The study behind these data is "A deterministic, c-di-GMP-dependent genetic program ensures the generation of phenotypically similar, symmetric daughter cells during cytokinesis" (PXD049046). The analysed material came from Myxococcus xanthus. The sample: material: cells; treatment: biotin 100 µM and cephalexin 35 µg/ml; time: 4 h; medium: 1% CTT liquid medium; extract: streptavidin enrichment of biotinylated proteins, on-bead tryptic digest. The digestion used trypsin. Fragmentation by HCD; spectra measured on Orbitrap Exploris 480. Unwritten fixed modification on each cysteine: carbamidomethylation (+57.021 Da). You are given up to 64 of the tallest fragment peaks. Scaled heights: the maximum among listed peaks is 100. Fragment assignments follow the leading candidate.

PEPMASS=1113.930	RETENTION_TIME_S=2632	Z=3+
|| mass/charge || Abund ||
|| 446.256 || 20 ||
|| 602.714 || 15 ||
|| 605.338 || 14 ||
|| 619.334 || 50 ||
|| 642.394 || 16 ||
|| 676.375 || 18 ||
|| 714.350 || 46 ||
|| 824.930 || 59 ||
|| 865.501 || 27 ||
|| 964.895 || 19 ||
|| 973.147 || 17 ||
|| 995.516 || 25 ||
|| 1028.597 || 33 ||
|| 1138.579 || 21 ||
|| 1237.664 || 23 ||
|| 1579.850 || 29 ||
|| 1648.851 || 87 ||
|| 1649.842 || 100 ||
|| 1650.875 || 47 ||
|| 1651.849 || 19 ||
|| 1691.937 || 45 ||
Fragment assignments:
  446.256 y4
  1028.597 y10
  1648.851 y16
  824.930 y16^2
  714.350 b6
  995.516 b9
  1237.664 b11
  619.334 b11^2
  1691.937 b15
  1649.842 y16 M+1
Best match: NRESQVPALLELLDIPYTGSDPATLSIALDK (60%)